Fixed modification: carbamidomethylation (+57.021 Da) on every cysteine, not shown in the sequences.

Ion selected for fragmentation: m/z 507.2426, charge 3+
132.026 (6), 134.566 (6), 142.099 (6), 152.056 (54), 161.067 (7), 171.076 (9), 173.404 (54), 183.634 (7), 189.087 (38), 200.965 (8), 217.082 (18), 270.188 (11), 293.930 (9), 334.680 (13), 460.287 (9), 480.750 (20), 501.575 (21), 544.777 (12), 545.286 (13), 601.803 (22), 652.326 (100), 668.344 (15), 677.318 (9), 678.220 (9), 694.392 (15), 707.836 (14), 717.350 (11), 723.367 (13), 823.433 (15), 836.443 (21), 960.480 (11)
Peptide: SETNGAHESFSVVR, probability 99%
PTMs: none
Monoisotopic mass: 1518.7063 Da
Mass error: -0.2 ppm
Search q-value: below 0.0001
Protein's organism: Ferrimicrobium acidiphilum
Peak annotations:
460.29	y(4)
694.39	y(6)
823.43	y(7)
960.48	y(8)
480.75	y(8)++
544.78	y(10)++
601.80	y(11)++
652.33	y(12)++
217.08	b(2)
707.84	y(13)-H2O++
189.09	a(2)
501.58	p-NH3+++

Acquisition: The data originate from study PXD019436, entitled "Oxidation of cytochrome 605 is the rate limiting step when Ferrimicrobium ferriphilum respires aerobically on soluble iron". Organism: Ferrimicrobium acidiphilum DSM 19497. The sample: strain: DSM 19497; material: cells. Proteins were cut into peptides with trypsin. Measured on Orbitrap Fusion (HCD).